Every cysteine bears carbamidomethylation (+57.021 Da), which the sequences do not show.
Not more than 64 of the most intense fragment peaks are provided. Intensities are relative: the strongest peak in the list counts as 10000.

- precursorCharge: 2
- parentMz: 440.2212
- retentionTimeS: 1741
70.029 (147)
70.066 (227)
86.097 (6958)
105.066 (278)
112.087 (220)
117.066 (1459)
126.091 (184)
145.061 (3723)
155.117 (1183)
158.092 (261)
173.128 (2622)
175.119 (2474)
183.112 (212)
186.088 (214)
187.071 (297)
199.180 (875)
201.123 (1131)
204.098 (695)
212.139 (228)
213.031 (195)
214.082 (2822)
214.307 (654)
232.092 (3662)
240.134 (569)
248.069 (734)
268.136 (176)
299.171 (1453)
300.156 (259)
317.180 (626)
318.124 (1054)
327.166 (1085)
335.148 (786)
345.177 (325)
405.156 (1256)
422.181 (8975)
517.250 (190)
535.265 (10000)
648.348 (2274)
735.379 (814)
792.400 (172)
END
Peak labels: 175.119 y1+ | 335.148 y2+ | 422.181 y3+ | 535.265 y4+ | 268.136 y4++ | 648.348 y5+ | 735.379 y6+ | 792.400 y7+ | 145.061 b2+ | 232.092 b3+ | 345.177 b4+ | 158.092 y1-NH3+ | 318.124 y2-NH3+ | 405.156 y3-NH3+ | 517.250 y4-H2O+ | 214.082 b3-H2O+ | 327.166 b4-H2O+ | 117.066 a2+ | 204.098 a3+ | 317.180 a4+ | 173.128 internal SL-CO | 183.112 internal SL-H2O | 201.123 internal SL | 248.069 internal SC | 86.097 immonium L/I | 112.087 immonium R-NH3
Assignment: SGSLISCR - 0.99
Mods: only the fixed ones | Calculated mass: 878.4280 Da | Matched intensity: 89% | Bond coverage: 7 of 7 | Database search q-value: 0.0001 | From protein: Vitellogenin domain-containing protein (DPMN_192633, A0A9D4BFA6) | Organism: Dreissena polymorpha | Precursor neutral mass: 878.428 Da

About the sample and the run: The sample was sourced from Dreissena polymorpha. The sample was digested using trypsin. Instrument for these spectra: Q Exactive HF.